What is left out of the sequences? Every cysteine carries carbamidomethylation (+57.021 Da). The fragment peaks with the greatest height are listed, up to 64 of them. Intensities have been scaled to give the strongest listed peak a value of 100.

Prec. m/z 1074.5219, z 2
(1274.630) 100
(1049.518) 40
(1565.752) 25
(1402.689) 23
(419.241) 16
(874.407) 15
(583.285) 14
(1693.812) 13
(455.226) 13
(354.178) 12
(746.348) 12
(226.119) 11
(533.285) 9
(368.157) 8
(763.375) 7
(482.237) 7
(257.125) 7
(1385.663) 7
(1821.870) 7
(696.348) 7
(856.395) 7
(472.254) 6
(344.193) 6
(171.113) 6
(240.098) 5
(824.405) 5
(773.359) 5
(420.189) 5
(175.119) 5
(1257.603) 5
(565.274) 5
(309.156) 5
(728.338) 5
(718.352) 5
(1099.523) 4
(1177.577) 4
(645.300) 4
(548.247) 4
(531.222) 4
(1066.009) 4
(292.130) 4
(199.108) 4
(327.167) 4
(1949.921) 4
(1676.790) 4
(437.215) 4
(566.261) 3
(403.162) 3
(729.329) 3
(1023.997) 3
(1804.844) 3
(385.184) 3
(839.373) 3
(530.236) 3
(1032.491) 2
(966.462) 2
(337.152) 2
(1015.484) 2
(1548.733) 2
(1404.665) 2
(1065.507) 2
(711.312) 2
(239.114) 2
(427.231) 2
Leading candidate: TPQQQYQPQPQQYNPFR
Probability correct: 99%
Modified residues: none
Formula: C96H138N28O29
Calculated mass: 2147.0185 Da
Precursor error: +5.0 ppm
Backbone bonds with an ion: 14 of 16
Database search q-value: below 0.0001
Observed mass: 2147.029 Da
Residues whose order the peaks leave open: P10-Q11, P15-F16
Interpreted peaks: 175.119 is y1, 419.241 is y3, 533.285 is y4, 696.348 is y5, 824.405 is y6, 1049.518 is y8, 1177.577 is y9, 1274.630 is y10, 1402.689 is y11, 1565.752 is y12, 1693.812 is y13, 1821.870 is y14, 1949.921 is y15, 1023.997 is y16^2, 199.108 is b2, 327.167 is b3, 455.226 is b4, 583.285 is b5, 746.348 is b6, 874.407 is b7, 1099.523 is b9, 1032.491 is y8-NH3, 1257.603 is y10-NH3, 1385.663 is y11-NH3, 1548.733 is y12-NH3, 1676.790 is y13-NH3, 1804.844 is y14-NH3, 1015.484 is y16-NH3^2, 309.156 is b3-H2O, 437.215 is b4-H2O, 565.274 is b5-H2O, 566.261 is b5-NH3, 728.338 is b6-H2O, 729.329 is b6-NH3, 856.395 is b7-H2O, 171.113 is a2, 427.231 is a4, 718.352 is a6, 1065.507 is p-H2O^2, 1066.009 is p-NH3^2, 226.119 is PQ internal, 257.125 is QQ internal, 292.130 is QY internal, 354.178 is PQQ internal, 385.184 is QQQ internal, 420.189 is QQY internal, 482.237 is PQQQ internal, 548.247 is QQQY internal, 645.300 is PQQQY internal, 773.359 is PQQQYQ internal

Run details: The sample: material: dried whole insect powder. enzyme=trypsin. Acquired on Q Exactive HF.